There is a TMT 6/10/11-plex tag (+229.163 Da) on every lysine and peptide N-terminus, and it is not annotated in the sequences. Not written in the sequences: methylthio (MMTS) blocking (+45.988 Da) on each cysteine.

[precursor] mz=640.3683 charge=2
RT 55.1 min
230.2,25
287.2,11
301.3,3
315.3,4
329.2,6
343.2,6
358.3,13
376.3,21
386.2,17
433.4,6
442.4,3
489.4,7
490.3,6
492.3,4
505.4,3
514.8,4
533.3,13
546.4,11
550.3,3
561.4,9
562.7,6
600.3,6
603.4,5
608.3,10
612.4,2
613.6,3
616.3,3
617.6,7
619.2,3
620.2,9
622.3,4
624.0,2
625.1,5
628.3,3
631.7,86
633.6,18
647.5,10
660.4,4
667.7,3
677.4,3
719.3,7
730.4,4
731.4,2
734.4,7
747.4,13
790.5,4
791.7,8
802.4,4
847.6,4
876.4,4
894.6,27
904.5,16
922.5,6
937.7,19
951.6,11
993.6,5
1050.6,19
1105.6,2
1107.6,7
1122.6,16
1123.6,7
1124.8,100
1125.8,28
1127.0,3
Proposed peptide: ICQVQGK, secure, 98%
PTMs: only the fixed ones
Intensity explained: 30%
Bond coverage: 6 of 6
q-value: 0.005
Precursor neutral mass: 1278.722 Da
Order taken from the database: none
Identified fragments: 315.3 is a1; 343.2 is b1; 358.3 is y1-H2O; 376.3 is y1; 433.4 is y2; 492.3 is b2; 561.4 is y3; 603.4 is b3-NH3; 631.7 is precursor-H2O++; 660.4 is y4; 719.3 is b4; 847.6 is b5; 904.5 is b6; 937.7 is y6

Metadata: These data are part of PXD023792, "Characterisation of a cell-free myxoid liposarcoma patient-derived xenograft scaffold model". Material from Homo sapiens was analysed. Conditions of this sample: material: decellularised tumour scaffold; clinical group: myxoid liposarcoma. Proteins were subjected to digestion with trypsin. Instrument: Orbitrap Fusion (fragmentation by CID). Expect fragment mass errors of up to 0.5 m/z.